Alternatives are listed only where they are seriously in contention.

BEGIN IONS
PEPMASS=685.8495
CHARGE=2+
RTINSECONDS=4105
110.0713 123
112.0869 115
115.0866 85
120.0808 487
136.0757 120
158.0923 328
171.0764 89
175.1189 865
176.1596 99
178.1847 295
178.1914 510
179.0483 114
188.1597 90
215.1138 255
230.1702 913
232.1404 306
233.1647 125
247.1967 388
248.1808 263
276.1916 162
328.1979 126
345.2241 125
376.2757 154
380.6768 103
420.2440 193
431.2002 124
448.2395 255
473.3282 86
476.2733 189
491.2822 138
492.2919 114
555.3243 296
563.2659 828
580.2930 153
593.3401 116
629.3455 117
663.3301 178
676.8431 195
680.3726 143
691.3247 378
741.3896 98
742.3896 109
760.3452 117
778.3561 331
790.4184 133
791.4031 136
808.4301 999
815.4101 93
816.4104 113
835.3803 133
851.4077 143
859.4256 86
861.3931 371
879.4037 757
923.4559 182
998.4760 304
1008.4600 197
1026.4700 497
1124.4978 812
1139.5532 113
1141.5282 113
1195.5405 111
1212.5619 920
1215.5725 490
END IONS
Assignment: (+229.16)-W(+31.99)DQSTFIGR (possible, 45%) or (+229.16)-W(+31.99)DQSTFLGR (possible, 45%)
I/L variants: identical fragment masses.
Neutral mass: 1369.684 Da
Peak annotations for the leading candidate: 175.1189 -> y1, 232.1404 -> y2, 345.2241 -> y3, 492.2919 -> y4, 593.3401 -> y5, 680.3726 -> y6, 808.4301 -> y7, 923.4559 -> y8, 448.2395 -> b1, 563.2659 -> b2, 691.3247 -> b3, 778.3561 -> b4, 879.4037 -> b5, 1026.4700 -> b6, 1139.5532 -> b7, 158.0923 -> y1-NH3, 215.1138 -> y2-NH3, 328.1979 -> y3-NH3, 790.4184 -> y7-H2O, 791.4031 -> y7-NH3, 760.3452 -> b4-H2O, 861.3931 -> b5-H2O, 1008.4600 -> b6-H2O, 420.2440 -> a1, 663.3301 -> a3, 851.4077 -> a5, 998.4760 -> a6, 676.8431 -> precursor-H2O++, 112.0869 -> imm(R-NH3), 120.0808 -> imm(F), 230.1702 -> tag ion

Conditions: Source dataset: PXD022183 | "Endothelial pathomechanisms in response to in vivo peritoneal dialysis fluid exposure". The sample analysed here came from Homo sapiens. The digest was prepared with trypsin. The measurements used Q Exactive as the mass spectrometer and HCD for fragmentation.